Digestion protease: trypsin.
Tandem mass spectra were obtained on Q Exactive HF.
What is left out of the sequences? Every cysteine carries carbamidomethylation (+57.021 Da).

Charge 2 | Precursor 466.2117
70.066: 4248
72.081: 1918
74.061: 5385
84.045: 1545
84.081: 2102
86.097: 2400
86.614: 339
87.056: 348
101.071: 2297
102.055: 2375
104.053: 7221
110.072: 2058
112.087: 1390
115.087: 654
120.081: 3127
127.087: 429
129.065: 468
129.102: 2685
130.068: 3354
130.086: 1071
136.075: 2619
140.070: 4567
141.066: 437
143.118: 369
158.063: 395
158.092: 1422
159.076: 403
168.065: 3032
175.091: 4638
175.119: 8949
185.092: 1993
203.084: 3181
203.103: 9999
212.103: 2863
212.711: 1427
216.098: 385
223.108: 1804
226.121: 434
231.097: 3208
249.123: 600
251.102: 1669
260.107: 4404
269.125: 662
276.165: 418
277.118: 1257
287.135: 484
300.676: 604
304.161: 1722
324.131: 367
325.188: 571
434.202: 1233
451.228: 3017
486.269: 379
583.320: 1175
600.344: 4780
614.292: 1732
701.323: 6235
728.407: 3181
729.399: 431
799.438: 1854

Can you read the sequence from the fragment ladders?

The uncharged mass of the precursor at m/z 466.2117 (2+) is 930.409 Da.

y series, read from the C-terminus, beginning at water plus a proton (19.018):
y1 175.119: +156.101 = R
y2 304.161: +129.042 = E
y3 451.228: +147.067 = F
y4 614.292: +163.064 = Y
y5 701.323: +87.031 = S
Mass difference, last y ion to MH+: 230.09 = perhaps E + T, or M + V (order unknown)

Reading, N- to C-terminus: <230.09>SYFER (unresolved stretches are given as masses).

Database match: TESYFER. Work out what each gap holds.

TE accounts for the 230.09 gap (calc. 230.090).
Its calculated mass is 930.408 Da, and the precursor gives 930.409.

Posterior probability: 0.99
Fragment matches: a1+ = 74.06; Imm-E-H2O = 84.05; Imm-E = 102.06; Imm-R-NH3 = 112.09; Imm-F = 120.08; Imm-Y = 136.08; y1-NH3+ = 158.09; y1+ = 175.12; a2+ = 203.10; b2+ = 231.10; y2-NH3+ = 287.14; y2+ = 304.16; y3-NH3+ = 434.20; y3+ = 451.23; y4+ = 614.29; y5+ = 701.32